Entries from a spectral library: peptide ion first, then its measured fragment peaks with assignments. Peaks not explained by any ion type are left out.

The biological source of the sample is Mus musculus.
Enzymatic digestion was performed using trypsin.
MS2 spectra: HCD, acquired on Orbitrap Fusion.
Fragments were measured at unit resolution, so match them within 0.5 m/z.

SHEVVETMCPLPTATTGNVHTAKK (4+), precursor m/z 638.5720
129.17 Th / 104 y1-18 or y2-18^2+
147.13 Th / 55 y1
354.19 Th / 77 b3
442.85 Th / 273 y13^3+
447.31 Th / 53 y4
453.23 Th / 108 b4
547.29 Th / 69 y16^3+
552.25 Th / 86 b5
557.29 Th / 57 b10^2+
564.58 Th / 83 y11^2+
654.55 Th / 147 y13-18^2+
663.61 Th / 999 y13^2+
764.35 Th / 181 b7-18
765.36 Th / 81 b7-18 13C
768.74 Th / 188 y15^2+
782.44 Th / 209 b7
783.46 Th / 118 b7 13C
820.14 Th / 137 y16^2+
1016.44 Th / 106 b9
1017.45 Th / 56 b9 13C
1056.52 Th / 48 y10
1325.75 Th / 55 y13
Assignment confidence: firm, 99%

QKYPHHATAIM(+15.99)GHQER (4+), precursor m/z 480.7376
129.07 Th / 215 b2^2+
136.04 Th / 75 Imm-Y
175.09 Th / 72 y1
239.11 Th / 86 b2-18
240.12 Th / 128 b2-17
285.26 Th / 113 y4^2+
304.38 Th / 113 y2
313.79 Th / 72 y5^2+
387.42 Th / 204 y6^2+ or b6-18^2+
423.16 Th / 400 y11^3+
468.85 Th / 263 y12^3+
476.65 Th / 999 precursor-18^4+
501.03 Th / 243 y13^3+
508.96 Th / 117 b9-18^2+
529.98 Th / 112 y9^2+
555.52 Th / 133 y14^3+
565.40 Th / 189 y10^2+ or b10-18^2+
626.26 Th / 192 y5
633.93 Th / 148 y11^2+
637.26 Th / 101 b5-17
773.38 Th / 84 y6
957.41 Th / 28 y8
Assignment confidence: firm, 99%